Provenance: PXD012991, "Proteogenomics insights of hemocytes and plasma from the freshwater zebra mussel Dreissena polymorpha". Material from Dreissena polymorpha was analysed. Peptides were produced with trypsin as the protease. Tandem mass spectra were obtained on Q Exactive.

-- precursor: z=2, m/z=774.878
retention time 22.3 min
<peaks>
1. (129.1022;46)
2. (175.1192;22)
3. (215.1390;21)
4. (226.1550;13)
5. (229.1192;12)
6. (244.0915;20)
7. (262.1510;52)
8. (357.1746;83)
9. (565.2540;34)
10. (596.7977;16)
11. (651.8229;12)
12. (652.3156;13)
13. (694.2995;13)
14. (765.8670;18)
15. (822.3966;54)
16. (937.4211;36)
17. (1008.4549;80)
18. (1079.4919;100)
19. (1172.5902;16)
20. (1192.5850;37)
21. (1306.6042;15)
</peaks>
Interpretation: LDQLAADKESSESR
Confidence: 99%
Modifications: none; Theoretical neutral mass: 1547.7427 Da; Cleavages seen: 10 of 13; From protein: Huntingtin interacting protein 1 (DPMN_011321, A0A9D4N3U3); Protein positions: 662-675; Species: Dreissena polymorpha; Order not fixed by the main ion series: L1-D2, S10-E12
Annotation: y1 at 175.1192, b2 at 229.1192, internal DQ at 244.0915, y2 at 262.1510, b3 at 357.1746, y5 at 565.2540, y11++ at 596.7977, y12-H2O++ at 651.8229, y12-NH3++ at 652.3156, y6 at 694.2995, parent-H2O++ at 765.8670, y7 at 822.3966, y8 at 937.4211, y9 at 1008.4549, y10 at 1079.4919, y11 at 1192.5850